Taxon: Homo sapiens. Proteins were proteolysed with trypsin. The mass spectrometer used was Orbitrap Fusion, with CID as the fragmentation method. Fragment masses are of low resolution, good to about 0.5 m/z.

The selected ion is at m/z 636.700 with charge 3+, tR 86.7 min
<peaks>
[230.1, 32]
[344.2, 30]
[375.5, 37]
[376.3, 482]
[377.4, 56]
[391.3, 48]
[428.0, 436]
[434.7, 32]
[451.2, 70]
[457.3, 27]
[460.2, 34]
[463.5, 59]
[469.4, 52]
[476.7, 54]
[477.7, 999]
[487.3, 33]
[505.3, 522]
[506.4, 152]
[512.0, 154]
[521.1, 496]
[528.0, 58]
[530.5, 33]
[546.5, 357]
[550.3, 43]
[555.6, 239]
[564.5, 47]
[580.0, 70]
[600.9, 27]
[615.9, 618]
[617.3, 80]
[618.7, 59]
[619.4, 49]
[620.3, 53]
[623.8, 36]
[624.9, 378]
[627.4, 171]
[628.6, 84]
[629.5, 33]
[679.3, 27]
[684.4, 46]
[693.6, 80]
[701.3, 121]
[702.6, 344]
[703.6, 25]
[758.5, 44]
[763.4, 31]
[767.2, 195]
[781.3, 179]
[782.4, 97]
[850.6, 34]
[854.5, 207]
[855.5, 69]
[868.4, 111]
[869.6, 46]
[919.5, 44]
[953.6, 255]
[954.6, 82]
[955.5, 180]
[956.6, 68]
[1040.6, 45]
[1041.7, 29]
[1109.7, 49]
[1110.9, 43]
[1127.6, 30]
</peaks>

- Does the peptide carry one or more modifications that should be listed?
  Yes, as follows: a TMT 6/10/11-plex tag on the N-terminus, acetylation on K6 and a TMT 6/10/11-plex tag on K13.

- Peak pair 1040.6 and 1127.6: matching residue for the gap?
  The separation is 87.0, consistent with serine (S) at residue mass 87.0.

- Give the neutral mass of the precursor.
  First m/z − 1.00728, then × 3: 1907.078 Da.

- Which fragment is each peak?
  376.3 y1, 505.3 y2, 781.3 y4, 391.3 y4(2+), 868.4 y5, 955.5 y6, 528.0 y7(2+), 344.2 b1, 457.3 b2, 627.4 b4, 684.4 b5, 854.5 b6, 428.0 b6(2+), 953.6 b7, 1040.6 b8, 521.1 b8(2+), 1127.6 b9, 564.5 b9(2+), 702.6 b11(2+), 767.2 b12(2+), 617.3 y3-NH3, 763.4 y4-H2O, 512.0 b8-H2O(2+), 1109.7 b9-H2O, 555.6 b9-H2O(2+), 377.4 y1 M+1, 506.4 y2 M+1, 782.4 y4 M+1, 855.5 b6 M+1, 954.6 b7 M+1, 956.6 y6 M+1, 1041.7 b8 M+1

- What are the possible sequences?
  [+229.1629]-NLGIGK[+42.0106]VSSFEEK[+229.1629]
Conf.: high, 99%

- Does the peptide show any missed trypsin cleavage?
  It has none.